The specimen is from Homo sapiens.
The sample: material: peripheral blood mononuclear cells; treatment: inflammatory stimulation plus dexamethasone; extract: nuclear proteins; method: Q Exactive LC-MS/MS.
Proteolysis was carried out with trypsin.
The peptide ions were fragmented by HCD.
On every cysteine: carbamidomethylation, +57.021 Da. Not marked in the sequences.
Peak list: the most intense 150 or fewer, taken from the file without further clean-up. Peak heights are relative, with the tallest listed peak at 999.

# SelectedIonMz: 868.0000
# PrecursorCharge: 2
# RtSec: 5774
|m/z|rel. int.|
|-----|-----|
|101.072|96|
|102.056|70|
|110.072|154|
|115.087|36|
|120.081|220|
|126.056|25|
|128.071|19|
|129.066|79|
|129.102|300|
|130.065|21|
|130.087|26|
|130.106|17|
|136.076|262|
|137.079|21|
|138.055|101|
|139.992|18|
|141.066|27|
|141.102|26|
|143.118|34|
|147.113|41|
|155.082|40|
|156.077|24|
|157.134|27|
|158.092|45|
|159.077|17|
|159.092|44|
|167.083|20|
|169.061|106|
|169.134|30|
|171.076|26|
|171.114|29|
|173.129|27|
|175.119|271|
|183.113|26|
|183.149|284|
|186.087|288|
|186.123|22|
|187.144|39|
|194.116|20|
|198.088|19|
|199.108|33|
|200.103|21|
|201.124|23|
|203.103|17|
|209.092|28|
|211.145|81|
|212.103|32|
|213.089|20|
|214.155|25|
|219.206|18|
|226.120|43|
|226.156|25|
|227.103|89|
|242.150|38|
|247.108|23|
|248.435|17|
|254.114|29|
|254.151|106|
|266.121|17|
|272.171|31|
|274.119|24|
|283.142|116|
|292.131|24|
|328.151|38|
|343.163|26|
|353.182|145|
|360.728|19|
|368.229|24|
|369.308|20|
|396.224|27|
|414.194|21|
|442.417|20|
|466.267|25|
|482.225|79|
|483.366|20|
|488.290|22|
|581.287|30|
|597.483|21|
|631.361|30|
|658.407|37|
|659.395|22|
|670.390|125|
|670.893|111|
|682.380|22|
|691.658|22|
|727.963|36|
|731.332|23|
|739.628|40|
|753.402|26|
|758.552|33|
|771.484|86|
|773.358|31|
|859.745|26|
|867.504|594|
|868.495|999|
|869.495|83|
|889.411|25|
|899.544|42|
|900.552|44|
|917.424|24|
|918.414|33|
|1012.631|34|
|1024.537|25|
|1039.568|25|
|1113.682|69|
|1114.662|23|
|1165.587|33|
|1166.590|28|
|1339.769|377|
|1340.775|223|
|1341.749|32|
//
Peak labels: imm(Q) at 101.072; imm(E) at 102.056; a2 at 158.092; b2-NH3 at 169.061; y1 at 175.119; b2 at 186.087; b3 at 283.142; int PET at 328.151; a4 at 368.229; b4 at 396.224; y4 at 488.290; y6 at 658.407; y12²⁺ at 670.390; y12²⁺ isotope at 670.893; int PETLQL at 682.380; y7 at 771.484; y8 at 899.544; y8 isotope at 900.552; y9 at 1012.631; y10 at 1113.682; y12 at 1339.769; y12 isotope at 1340.775
Putative IDs:
  GQPLPETLQLAVQGKR (very high)
Mods: none | Elemental formula: C76H131N23O23 | Error: +3.8 ppm | Cleavages seen: 10 of 15 | Protein: SWI/SNF-related matrix-associated actin-dependent regulator of chromatin subfamily A member 2 (SMARCA2, P51531) | Protein positions: 195-210 | Organism: Homo sapiens | Order taken from the database: G1-Q2, P5-E6, A11-V12, Q13-K15